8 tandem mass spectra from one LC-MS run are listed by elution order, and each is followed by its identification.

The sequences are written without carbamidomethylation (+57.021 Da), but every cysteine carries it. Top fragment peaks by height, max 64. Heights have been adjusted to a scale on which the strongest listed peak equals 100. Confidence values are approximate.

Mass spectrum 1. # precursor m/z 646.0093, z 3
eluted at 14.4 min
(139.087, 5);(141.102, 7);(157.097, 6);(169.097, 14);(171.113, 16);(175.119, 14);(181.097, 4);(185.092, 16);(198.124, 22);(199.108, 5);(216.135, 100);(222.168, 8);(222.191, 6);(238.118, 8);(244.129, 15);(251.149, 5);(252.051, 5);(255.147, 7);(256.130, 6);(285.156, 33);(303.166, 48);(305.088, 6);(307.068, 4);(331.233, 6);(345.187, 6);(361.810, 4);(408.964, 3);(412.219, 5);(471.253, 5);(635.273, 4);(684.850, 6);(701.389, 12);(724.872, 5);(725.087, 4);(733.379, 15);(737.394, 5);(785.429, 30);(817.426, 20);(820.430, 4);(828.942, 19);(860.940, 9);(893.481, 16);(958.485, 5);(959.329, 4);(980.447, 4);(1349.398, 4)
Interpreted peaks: internal PA-CO 141.102 | internal SP-CO 157.097 | internal PA 169.097 | y1 175.119 | internal SP 185.092 | b2-H2O 198.124 | b2-NH3 199.108 | b2 216.135 | internal SPA-H2O 238.118 | internal SPA 256.130 | b3-H2O 285.156 | b3 303.166 | y3-CH4SO 345.187 | b9++ 412.219 | b5 471.253 | y5 635.273 | y12++ 684.850 | y13-NH3++ 724.872 | y13++ 733.379 | y15-CH4SO++ 785.429 | y15++ 817.426 | y16-CH4SO++ 828.942 | y16++ 860.940 | y8-CH4SO 893.481
ID: SKSPAPPGTRPPKPESM(+15.99)R (good, 90%)
Mods: oxidation on M17 | Precursor mass error: +3.3 ppm | Source protein: Adenylyl cyclase-associated protein (SMACR_01847, A0A8S9A8E0) | Species: Sordaria macrospora | Measured neutral mass: 1935.006 Da

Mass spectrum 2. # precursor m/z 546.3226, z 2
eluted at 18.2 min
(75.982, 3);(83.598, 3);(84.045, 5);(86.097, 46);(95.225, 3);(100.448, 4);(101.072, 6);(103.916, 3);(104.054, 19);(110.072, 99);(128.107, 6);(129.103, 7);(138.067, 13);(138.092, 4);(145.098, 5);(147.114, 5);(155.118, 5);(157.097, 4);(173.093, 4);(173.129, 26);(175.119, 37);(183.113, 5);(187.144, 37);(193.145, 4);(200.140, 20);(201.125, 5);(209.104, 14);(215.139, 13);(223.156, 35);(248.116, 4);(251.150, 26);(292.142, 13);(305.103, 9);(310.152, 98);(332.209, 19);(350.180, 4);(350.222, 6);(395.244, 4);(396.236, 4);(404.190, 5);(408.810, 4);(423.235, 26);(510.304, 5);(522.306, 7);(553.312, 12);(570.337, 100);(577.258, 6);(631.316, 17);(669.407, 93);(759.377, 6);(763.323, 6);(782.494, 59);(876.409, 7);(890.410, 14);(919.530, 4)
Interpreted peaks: imm Q-NH3 84.045 | imm L/I 86.097 | imm Q 101.072 | imm H 110.072 | a2 145.098 | b2 173.093 | y1 175.119 | internal AH 209.104 | internal HI-CO 223.156 | internal HI 251.150 | b3-H2O 292.142 | b3 310.152 | internal HIV 350.222 | a4 395.244 | b4 423.235 | b5 522.306 | y5-NH3 553.312 | y5 570.337 | y6 669.407 | y7 782.494
ID: TAHIVPGQLR (firm, 99%)
Mods: none | Precursor mass error: +5.4 ppm | Source protein: AB hydrolase-1 domain-containing protein (SMACR_00373, A0A8S8ZJ94) | Species: Sordaria macrospora | Measured neutral mass: 1090.631 Da

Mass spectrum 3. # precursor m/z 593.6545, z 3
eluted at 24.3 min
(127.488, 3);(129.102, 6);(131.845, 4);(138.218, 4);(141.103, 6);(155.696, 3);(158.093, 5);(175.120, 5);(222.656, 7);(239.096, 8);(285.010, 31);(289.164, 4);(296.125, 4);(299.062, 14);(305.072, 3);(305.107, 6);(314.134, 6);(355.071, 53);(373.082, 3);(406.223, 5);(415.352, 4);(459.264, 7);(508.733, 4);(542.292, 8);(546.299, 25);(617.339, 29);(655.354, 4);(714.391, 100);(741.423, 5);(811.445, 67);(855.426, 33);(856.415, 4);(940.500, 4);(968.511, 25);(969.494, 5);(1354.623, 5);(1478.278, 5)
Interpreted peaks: y1-NH3 158.093 | y1 175.120 | y3 289.164 | internal PSE-H2O 296.125 | internal PSE 314.134 | y9++ 406.223 | y5 459.264 | b5 542.292 | y6 546.299 | y7 617.339 | y8 714.391 | y9 811.445 | b8 855.426 | b9 968.511
ID: LKDANPSEIPPASGLGGR (firm, 99%)
Mods: none | Precursor mass error: +5.3 ppm | Source protein: aromatic-amino-acid transaminase (SMACR_04612, A0A8S9A1H6) | Species: Sordaria macrospora | Measured neutral mass: 1777.942 Da

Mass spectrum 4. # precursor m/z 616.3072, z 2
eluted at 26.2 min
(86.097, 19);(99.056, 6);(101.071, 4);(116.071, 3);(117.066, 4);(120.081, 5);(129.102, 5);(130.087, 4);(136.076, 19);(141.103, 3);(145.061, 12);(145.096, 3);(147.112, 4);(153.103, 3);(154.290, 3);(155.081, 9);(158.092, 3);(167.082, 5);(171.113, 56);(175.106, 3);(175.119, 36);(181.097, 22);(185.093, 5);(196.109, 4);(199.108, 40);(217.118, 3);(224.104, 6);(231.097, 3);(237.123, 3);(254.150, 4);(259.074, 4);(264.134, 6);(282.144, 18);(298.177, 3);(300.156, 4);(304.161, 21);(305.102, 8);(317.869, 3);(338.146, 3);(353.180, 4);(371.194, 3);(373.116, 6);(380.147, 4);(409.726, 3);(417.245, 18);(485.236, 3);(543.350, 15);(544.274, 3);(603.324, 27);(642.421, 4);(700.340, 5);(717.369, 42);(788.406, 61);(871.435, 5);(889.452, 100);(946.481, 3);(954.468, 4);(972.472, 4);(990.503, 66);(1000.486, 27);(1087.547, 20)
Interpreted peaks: imm L/I 86.097 | a2 117.066 | b2 145.061 | y1-NH3 158.092 | internal SP-H2O 167.082 | internal PT-CO 171.113 | y1 175.119 | internal PT-H2O 181.097 | internal SP 185.093 | internal PT 199.108 | b3-H2O 224.104 | internal PTT-H2O 282.144 | internal PTT 300.156 | y2 304.161 | internal PTTA 371.194 | y3 417.245 | internal PTTAN 485.236 | y9++ 544.274 | y4 603.324 | y5-NH3 700.340 | y5 717.369 | y6 788.406 | y7-H2O 871.435 | y7 889.452 | y8 990.503 | y9 1087.547
ID: GSPTTANWIER (firm, 99%)
Mods: none | Precursor mass error: +0.4 ppm | Source protein: Isotrichodermin C-15 hydroxylase (SMACR_01399, A0A8S8ZSR9) | Species: Sordaria macrospora | Measured neutral mass: 1230.600 Da

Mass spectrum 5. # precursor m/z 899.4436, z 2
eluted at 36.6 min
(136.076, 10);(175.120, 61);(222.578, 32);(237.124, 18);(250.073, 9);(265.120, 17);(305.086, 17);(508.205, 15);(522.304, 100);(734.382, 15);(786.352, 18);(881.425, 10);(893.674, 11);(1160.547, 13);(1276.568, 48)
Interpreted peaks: imm Y 136.076 | y1 175.120 | a2 237.124 | b2 265.120 | b4 508.205 | y4 522.304 | y6 734.382 | y10-NH3 1160.547 | b11 1276.568
ID: TYQDLAESRPDSFIR (good, 90%)
Mods: none | Precursor mass error: +1.8 ppm | Source protein: Aminotransferase class V domain-containing protein (SMACR_07302, A0A8S8ZNT8) | Species: Sordaria macrospora | Measured neutral mass: 1796.873 Da

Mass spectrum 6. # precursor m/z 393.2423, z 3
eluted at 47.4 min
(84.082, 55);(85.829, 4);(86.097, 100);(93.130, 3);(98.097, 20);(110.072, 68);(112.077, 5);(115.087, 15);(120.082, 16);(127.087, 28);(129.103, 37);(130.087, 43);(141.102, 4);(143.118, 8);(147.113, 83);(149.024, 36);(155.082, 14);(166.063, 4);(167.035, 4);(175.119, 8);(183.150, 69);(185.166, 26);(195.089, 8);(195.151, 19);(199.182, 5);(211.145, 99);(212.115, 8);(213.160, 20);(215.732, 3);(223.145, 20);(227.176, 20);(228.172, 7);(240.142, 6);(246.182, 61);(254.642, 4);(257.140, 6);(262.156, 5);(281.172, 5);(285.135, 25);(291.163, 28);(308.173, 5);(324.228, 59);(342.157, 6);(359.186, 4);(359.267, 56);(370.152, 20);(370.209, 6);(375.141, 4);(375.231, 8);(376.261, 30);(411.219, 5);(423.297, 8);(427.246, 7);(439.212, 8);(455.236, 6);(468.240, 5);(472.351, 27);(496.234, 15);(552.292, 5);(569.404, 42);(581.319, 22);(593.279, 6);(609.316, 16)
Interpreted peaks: imm K-NH3 84.082 | imm L/I 86.097 | imm H 110.072 | imm F 120.082 | a2 127.087 | y1-H2O 129.103 | y1-NH3 130.087 | y1 147.113 | b2 155.082 | internal IP-CO 183.150 | internal IV-CO 185.166 | internal HG 195.089 | internal II-CO 199.182 | internal IP 211.145 | internal IV 213.160 | internal II 227.176 | y2-H2O 228.172 | y2 246.182 | internal FH-CO 257.140 | internal FH 285.135 | internal HGI 308.173 | internal IPI 324.228 | internal FHG 342.157 | y3 359.267 | a4 411.219 | internal PIIV 423.297 | b4 439.212 | a5 468.240 | y4 472.351 | b5 496.234 | internal PFHGI 552.292 | y5 569.404 | a6 581.319 | b6 609.316
ID: GPFHGIPIIVK (firm, 99%)
Mods: none | Precursor mass error: +2.7 ppm | Source protein: Amidase domain-containing protein (SMACR_07005, A0A8S8ZT19) | Species: Sordaria macrospora | Measured neutral mass: 1176.705 Da

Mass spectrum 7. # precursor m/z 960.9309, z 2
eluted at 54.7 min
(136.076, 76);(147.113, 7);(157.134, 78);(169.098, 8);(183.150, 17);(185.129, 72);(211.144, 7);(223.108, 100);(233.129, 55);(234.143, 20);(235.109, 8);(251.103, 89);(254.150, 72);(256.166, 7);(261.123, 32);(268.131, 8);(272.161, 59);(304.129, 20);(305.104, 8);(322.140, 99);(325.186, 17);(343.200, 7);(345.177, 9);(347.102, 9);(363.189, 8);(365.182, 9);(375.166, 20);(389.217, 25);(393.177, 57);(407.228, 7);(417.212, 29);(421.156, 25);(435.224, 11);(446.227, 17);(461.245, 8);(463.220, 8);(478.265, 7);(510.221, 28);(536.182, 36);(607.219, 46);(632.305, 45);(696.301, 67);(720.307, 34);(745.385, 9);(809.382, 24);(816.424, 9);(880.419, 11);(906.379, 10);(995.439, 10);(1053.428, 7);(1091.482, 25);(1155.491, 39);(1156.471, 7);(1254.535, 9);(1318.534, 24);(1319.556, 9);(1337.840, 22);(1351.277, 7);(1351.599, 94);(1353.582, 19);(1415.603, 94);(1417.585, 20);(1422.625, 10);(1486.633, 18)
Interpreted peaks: imm Y 136.076 | y1 147.113 | a2 157.134 | internal AP 169.098 | b2 185.129 | internal SY-CO 223.108 | internal PY-CO 233.129 | y2 234.143 | internal YA 235.109 | internal SY 251.103 | b3-H2O 254.150 | internal PY 261.123 | b3 272.161 | internal SYA-H2O 304.129 | internal SYA 322.140 | y3-H2O 345.177 | internal CDA 347.102 | y3 363.189 | a4 407.228 | b4-H2O 417.212 | internal PYC 421.156 | b4 435.224 | y4-CH4SO 446.227 | y4 510.221 | internal PYCD 536.182 | internal PYCDA 607.219 | y5-CH4SO 632.305 | y5 696.301 | internal PYCDAI 720.307 | y6-CH4SO 745.385 | y6 809.382 | y7-CH4SO 816.424 | y7 880.419 | y8 995.439 | y9-CH4SO 1091.482 | y9 1155.491 | y10 1318.534 | y11-CH4SO 1351.599 | y11 1415.603 | y12-CH4SO 1422.625 | y12 1486.633
ID: AISYAPYCDAIWM(+15.99)ESK (firm, 99%)
Mods: oxidation on M13 | Precursor mass error: +2.0 ppm | Source protein: Isocitrate lyase (SMACR_04370, A0A8S8ZJP5) | Species: Sordaria macrospora | Measured neutral mass: 1919.847 Da

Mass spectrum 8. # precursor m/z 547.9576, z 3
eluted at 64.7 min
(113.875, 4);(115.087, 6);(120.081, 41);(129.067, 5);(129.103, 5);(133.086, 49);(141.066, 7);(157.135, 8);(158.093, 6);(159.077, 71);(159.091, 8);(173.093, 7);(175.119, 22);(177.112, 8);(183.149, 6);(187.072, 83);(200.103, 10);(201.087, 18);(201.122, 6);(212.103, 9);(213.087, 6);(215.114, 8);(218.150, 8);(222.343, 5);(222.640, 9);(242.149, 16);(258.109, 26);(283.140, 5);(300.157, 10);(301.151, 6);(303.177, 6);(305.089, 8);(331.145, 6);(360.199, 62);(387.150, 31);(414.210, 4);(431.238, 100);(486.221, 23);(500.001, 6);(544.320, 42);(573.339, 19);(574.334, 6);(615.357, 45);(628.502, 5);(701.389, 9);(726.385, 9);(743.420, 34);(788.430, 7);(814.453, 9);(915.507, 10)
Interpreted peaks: internal AG 129.067 | y1-NH3 158.093 | a2 159.077 | internal TA 173.093 | y1 175.119 | b2 187.072 | internal AQ 200.103 | internal AE 201.087 | y2-NH3 215.114 | internal LQ 242.149 | b3 258.109 | internal QTA-H2O 283.140 | internal AEV 300.157 | internal QTA 301.151 | y3 303.177 | y4 360.199 | b4 387.150 | y5-NH3 414.210 | y5 431.238 | b5 486.221 | y6 544.320 | y7 615.357 | y8-NH3 726.385 | y8 743.420 | y9 814.453 | y10 915.507
ID: DAAEVLQTAQAIAGAGR (firm, 99%)
Mods: none | Precursor mass error: +1.7 ppm | Source protein: NEDD8-activating enzyme E1 regulatory subunit (SMACR_03792, A0A8S9A5Z7) | Species: Sordaria macrospora | Measured neutral mass: 1640.851 Da

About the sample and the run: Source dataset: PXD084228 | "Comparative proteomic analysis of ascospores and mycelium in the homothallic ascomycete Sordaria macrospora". Species: Sordaria macrospora. Mycelium (liquid SWG, 4 days) or ascospores (solid SWG, 9-12 days) ground in liquid nitrogen, lysed; 12% SDS-PAGE lanes cut into 6 slices, in-gel digestion, C18 STAGE tips; nanoLC C18 on Q Exactive HF, data-dependent top-10 HCD. Experimental condition: genotype: wild type; medium: SWG medium. The protein sample was treated with trypsin for digestion. The instrument was Q Exactive HF, and the fragmentation method was HCD.